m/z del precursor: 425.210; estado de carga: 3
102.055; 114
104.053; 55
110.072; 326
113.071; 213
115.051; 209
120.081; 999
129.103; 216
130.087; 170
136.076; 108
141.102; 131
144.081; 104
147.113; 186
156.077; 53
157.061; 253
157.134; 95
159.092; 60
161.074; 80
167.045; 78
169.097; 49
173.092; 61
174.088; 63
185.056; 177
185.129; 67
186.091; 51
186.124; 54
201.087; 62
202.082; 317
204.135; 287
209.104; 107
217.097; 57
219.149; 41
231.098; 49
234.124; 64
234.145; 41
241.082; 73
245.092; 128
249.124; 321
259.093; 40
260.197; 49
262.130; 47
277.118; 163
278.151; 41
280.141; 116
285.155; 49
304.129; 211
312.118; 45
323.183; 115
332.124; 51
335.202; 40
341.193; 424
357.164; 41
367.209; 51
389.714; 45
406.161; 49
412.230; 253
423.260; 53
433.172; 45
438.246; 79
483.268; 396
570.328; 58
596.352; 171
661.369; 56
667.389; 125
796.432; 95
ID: SNFEEALAAH(+57.02)K (moderate)
Neutral mass: 1272.608 Da
Fragment annotation: 147.113 (y1 +K) | 341.193 (y2 +H(+57.02)) | 412.230 (y3 +A) | 483.268 (y4 +A) | 596.352 (y5 +L) | 667.389 (y6 +A) | 796.432 (y7 +E) | 202.082 (b2 +SN) | 129.103 (y1-18) | 130.087 (y1-17) | 323.183 (y2-18) | 389.714 (y7-18^2+) | 185.056 (b2-17) | 332.124 (b3-17) | 174.088 (a2) | 157.134 (int. AL-28) | 173.092 (int. EA-28) | 185.129 (int. AL) | 201.087 (int. EA) | 231.098 (int. EE-28) | 241.082 (int. EE-18) | 249.124 (int. FE-28) | 259.093 (int. EE) | 277.118 (int. FE) | 406.161 (int. FEE) | 102.055 (E immonium) | 110.072 (H immonium) | 120.081 (F immonium)

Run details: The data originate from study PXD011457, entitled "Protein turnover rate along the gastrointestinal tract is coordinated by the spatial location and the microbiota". The specimen is from Mus musculus. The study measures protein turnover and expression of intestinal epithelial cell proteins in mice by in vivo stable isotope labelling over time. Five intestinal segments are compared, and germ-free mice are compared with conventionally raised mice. Recorded for this sample: fraction: SAX fraction pH 3. The peptides result from digestion with trypsin. Fragmentation by HCD.